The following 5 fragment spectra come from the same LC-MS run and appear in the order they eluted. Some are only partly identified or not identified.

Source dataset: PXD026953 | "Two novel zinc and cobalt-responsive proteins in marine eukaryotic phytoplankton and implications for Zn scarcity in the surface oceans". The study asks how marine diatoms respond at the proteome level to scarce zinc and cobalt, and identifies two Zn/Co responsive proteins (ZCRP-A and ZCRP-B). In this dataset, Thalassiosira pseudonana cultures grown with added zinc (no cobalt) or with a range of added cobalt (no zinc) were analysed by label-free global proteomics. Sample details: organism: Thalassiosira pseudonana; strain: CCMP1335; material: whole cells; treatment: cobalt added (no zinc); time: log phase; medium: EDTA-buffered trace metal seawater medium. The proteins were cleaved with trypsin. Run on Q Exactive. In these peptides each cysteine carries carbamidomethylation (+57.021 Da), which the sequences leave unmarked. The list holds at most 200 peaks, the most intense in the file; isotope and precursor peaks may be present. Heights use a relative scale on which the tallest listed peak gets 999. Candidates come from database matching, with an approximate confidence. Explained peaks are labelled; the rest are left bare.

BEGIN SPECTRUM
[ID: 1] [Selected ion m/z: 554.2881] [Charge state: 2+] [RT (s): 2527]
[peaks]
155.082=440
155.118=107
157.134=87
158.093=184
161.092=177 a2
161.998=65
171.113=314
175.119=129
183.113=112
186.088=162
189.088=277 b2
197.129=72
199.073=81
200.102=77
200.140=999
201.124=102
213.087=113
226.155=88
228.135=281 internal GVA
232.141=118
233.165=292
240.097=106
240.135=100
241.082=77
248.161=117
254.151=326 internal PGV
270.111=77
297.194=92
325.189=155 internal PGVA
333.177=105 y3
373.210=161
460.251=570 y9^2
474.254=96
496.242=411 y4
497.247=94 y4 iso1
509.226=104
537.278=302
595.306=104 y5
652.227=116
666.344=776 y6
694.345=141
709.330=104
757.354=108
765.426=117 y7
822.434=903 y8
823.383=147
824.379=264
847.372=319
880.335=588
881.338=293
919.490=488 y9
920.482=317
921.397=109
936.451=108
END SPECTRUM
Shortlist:
  STPGVAVYGEK (99%)

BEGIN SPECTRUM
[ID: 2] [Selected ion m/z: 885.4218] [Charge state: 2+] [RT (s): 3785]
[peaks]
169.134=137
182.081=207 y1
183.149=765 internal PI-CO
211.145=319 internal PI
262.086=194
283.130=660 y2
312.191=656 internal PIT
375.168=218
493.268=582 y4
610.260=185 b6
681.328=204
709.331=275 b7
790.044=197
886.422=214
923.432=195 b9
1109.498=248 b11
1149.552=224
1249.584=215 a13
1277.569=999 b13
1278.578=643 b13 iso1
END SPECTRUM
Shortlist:
  AEQGSHVVDEGPAPITY (90%)

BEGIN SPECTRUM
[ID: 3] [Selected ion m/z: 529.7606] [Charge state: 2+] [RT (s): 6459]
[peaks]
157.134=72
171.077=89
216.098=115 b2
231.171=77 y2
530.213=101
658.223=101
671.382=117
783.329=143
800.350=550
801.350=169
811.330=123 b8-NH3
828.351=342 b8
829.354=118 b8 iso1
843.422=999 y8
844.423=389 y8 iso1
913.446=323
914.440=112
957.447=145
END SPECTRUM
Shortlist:
  TNGDTLGFLV with a sodium ion in place of a proton (+21.982 Da) (unlocalised) (40%)
  something else (60%)

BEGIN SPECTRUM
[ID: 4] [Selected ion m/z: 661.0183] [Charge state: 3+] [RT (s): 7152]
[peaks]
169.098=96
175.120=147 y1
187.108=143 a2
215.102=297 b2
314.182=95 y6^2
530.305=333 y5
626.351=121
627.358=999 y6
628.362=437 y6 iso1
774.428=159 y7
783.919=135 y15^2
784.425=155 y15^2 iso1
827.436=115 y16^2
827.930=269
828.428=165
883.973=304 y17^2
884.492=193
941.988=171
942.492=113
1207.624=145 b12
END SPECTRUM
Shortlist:
  VDISSLDLGTIAFPGANLR, carrying a sodium ion in place of a proton (+21.982 Da) at an undetermined site (40%)
  something else (60%)

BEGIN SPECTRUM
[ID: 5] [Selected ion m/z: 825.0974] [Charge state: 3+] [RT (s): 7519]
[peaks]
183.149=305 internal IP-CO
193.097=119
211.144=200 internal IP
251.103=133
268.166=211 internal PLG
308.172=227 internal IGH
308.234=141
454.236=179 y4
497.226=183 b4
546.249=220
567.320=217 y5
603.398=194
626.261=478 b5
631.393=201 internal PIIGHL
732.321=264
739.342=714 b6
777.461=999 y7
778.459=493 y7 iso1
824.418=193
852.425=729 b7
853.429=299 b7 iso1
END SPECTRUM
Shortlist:
  MVHEEIIPLGYDADLPIIGHLQ (90%)